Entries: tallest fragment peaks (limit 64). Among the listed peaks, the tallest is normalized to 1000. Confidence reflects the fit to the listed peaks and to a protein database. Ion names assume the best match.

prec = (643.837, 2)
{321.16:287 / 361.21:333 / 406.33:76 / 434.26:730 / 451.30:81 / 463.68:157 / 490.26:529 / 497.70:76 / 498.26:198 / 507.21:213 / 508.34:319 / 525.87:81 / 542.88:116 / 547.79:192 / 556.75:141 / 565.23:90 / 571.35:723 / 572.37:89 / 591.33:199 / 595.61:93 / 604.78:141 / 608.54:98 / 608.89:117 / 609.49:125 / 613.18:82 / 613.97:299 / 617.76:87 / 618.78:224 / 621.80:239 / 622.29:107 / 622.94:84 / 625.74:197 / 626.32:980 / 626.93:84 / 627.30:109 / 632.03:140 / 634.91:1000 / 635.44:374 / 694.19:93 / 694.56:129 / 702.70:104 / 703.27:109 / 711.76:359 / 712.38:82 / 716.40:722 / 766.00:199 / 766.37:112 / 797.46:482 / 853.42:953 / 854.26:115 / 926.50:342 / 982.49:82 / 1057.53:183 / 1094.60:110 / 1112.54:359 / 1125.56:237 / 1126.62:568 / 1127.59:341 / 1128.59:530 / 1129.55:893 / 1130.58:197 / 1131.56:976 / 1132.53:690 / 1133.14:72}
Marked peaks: y3 +SVR = 361.21, y4 +E = 490.26, y6 +PE = 716.40, y7 +H = 853.42, b1 +[+304.2071]-E = 434.26, b2 +H = 571.35, b4 +PE = 797.46, b5 +E = 926.50, b7 +SV = 1112.54, b7-H2O = 1094.60, a1 = 406.33, p-H2O++ = 634.91, b2 M+1 = 572.37, y7 M+1 = 854.26
Ranked matches:
  [+304.2071]-EHPEESVR (prob. 0.99)
Modified residues: a TMTpro tag on the N-terminus
Elemental formula: C48[13C]7H88N14[15N]2O19
Theoretical neutral mass: 1285.6587 Da
Intensity explained: 36%
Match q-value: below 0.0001
Protein: O-methyltransferase, family 2 (KY5_6801, A0A291QJB7)
Protein's organism: Streptomyces formicae
Observed mass: 1285.659 Da
Order not fixed by the main ion series: P3-E4, S6-V7

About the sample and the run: Organism of origin: Streptomyces formicae. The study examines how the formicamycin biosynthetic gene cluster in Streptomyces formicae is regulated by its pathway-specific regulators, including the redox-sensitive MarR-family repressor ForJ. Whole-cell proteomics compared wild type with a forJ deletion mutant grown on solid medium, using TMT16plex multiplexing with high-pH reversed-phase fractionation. Proteins were subjected to digestion with trypsin. Instrument and fragmentation method: Orbitrap Eclipse, CID. Fragment m/z values are accurate only to about 0.5.